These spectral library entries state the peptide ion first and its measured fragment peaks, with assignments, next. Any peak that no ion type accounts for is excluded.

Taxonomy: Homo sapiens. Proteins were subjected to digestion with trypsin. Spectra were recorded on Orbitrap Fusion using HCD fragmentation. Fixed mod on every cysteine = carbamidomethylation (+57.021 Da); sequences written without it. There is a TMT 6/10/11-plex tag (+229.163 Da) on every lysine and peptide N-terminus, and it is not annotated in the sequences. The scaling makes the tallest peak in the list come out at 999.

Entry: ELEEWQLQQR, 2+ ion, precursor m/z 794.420
101.0709	142	Q immonium
112.0869	61	R-NH3 immonium
158.0923	120	y1-NH3
159.0916	196	W immonium
175.1189	545	y1
230.1701	699	cleaved tag
242.1502	70	int. QL
257.1242	36	int. QQ
286.1508	205	y2-NH3
303.1773	123	y2
315.1451	80	int. WQ
331.2178	330	a1
359.2126	746	b1
370.2085	59	int. QLQ
414.2098	94	y3-NH3
431.2353	111	y3
444.3021	104	a2
472.2965	357	b2
527.2942	60	y4-NH3
544.3206	153	y4
573.3461	119	a3
601.3400	492	b3
655.3553	55	y5-NH3
672.3791	190	y5
702.3884	130	a4
730.3828	999	b4
785.4156	225	precursor-H2O(2+)
785.9094	404	precursor-NH3(2+)
841.4343	58	y6-NH3
858.4581	579	y6
888.4692	105	a5
916.4626	495	b5
987.5008	401	y7
1016.5261	125	a6
1026.5095	42	b6-H2O
1044.5205	735	b6
1116.5425	365	y8
1129.6106	38	a7
1140.5797	40	b7-NH3
1157.6041	357	b7
1229.6281	569	y9
1257.6658	49	a8
1285.6641	184	b8
Probability: 0.99